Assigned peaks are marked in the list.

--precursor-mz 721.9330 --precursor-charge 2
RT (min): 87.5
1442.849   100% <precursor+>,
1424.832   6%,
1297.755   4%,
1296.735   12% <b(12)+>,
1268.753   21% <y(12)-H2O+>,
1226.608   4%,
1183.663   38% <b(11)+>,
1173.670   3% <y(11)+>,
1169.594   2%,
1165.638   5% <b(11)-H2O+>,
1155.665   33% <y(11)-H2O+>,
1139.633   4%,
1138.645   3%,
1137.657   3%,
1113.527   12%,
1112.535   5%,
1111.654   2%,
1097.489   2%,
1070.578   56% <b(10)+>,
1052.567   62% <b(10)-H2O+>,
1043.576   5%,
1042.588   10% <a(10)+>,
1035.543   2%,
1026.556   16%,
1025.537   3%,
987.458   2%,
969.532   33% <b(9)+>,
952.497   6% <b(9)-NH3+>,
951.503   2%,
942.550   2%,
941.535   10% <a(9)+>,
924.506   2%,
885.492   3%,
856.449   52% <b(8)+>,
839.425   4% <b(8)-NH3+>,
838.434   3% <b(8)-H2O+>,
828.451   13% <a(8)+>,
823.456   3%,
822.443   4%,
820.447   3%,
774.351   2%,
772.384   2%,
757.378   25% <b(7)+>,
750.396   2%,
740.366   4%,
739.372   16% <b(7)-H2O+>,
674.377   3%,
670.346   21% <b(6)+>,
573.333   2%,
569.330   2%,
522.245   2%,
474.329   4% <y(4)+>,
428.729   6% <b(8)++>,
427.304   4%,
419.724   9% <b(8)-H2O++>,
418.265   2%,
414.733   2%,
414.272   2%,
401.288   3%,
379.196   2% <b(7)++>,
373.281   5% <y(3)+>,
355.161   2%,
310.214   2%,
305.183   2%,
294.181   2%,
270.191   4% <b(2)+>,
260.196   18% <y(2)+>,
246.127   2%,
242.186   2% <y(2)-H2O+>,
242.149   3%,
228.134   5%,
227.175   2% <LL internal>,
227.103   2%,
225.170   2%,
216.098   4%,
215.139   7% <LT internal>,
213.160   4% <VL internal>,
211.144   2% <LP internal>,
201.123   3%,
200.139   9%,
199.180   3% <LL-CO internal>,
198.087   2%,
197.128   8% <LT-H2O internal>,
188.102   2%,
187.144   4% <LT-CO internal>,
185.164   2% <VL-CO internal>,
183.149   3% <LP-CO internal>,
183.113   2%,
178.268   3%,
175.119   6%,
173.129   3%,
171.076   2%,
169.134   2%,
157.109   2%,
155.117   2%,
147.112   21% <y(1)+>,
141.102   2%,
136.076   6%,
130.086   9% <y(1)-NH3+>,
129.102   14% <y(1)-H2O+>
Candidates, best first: {"RLPSTDSVLTLLK": "99%"}
Modifications: none | Share of listed intensity explained: 77% | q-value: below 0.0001 | Precursor neutral mass: 1441.851 Da | Order taken from the database: R1-L2, P3-D6

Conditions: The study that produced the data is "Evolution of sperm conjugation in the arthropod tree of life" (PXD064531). The sample: organism: Cuerna striata; material: spermatostyles (pooled from several males); extract: SDS-PAGE gel slice, in-gel tryptic digest; fraction: gel slice 2. Digestion protease: trypsin. Source instrument: Orbitrap Fusion Lumos.